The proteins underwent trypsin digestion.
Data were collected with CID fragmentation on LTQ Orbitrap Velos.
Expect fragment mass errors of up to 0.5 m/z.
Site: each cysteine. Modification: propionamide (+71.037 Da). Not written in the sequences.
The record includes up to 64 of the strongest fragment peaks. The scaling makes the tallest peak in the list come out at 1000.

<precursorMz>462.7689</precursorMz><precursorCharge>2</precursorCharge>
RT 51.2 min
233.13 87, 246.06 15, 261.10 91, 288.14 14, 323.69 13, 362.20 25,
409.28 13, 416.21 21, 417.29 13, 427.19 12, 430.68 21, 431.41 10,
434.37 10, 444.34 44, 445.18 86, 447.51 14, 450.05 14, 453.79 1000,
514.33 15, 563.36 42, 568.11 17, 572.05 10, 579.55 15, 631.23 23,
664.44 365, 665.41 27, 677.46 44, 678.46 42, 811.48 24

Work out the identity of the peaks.
m/z 416.21: y3+ +QIR
m/z 563.36: y4+ +F
m/z 664.44: y5+ +T
m/z 811.48: y6+ +F
m/z 261.10: b2+ +IF
m/z 362.20: b3+ +T
m/z 233.13: a2+
m/z 453.79: parent-H2O++
m/z 665.41: y5+ iso1

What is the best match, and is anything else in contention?
IFTFQIR - confident

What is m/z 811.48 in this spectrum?
For m/z 811.48, the assignment is y6+: the last 6 residues (FTFQIR), charge 1+.

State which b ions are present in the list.
b2 and b3.